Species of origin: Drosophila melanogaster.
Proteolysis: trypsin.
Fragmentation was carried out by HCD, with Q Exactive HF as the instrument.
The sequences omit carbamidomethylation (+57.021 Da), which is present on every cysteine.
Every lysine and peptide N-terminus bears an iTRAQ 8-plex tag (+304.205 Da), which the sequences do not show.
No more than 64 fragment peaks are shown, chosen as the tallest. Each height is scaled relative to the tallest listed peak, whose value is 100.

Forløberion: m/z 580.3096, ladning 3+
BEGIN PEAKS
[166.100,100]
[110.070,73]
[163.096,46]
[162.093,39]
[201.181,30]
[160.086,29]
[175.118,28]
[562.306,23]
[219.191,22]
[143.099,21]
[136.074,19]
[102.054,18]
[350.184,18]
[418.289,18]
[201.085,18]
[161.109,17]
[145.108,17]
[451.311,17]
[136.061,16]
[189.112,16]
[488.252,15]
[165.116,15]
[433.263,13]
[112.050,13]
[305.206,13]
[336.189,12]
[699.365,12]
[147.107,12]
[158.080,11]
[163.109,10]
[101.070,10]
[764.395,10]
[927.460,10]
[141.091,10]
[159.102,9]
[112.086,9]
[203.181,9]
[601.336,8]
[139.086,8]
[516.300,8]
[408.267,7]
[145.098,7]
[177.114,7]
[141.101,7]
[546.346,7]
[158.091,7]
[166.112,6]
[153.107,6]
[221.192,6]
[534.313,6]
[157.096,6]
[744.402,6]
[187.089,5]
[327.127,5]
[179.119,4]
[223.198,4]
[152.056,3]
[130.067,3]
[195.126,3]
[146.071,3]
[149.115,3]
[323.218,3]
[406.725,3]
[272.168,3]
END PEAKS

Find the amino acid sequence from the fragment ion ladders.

Precursor neutral mass is 1737.907 Da (m/z 580.3096, charge state 3+).

The y ladder begins at 19.018 (water plus a proton) and is read from the C-terminus:
y1 175.118: +156.100 = R
y? 488.252: +313.134 = a gap, not read here
y? 601.336: +113.084 = L/I
y? 764.395: +163.059 = Y
y? 927.460: +163.065 = Y
Spacing between the final y ion and MH+: 811.45 = a gap, not read here

Stepping through the b ions from the N-terminus, beginning from a proton (1.007):
b1 433.263: +432.256 = Q with the terminal +304.21
b2 562.306: +129.043 = E
b3 699.365: +137.059 = H

From b 699.365, y 927.460 and the neutral mass: 113.10 = L/I

Reading, N- to C-terminus: QEHLYYL[gap 313.134]R (unresolved stretches are given as masses). L = Leu or Ile.

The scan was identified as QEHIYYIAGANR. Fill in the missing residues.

- AGAN: calculated 313.139, observed 313.134
Its calculated mass is 1737.911 Da, and the precursor gives 1737.907.

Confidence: very strong
Annotation: 175.12 -> y(1)+, 488.25 -> y(5)+, 601.34 -> y(6)+, 764.40 -> y(7)+, 927.46 -> y(8)+, 433.26 -> b(1)+, 562.31 -> b(2)+, 699.37 -> b(3)+, 350.18 -> b(3)++, 406.73 -> b(4)++, 158.09 -> y(1)-NH3+, 534.31 -> a(2)+, 101.07 -> imm(Q), 102.05 -> imm(E), 110.07 -> imm(H), 112.09 -> imm(R-NH3), 136.07 -> imm(Y)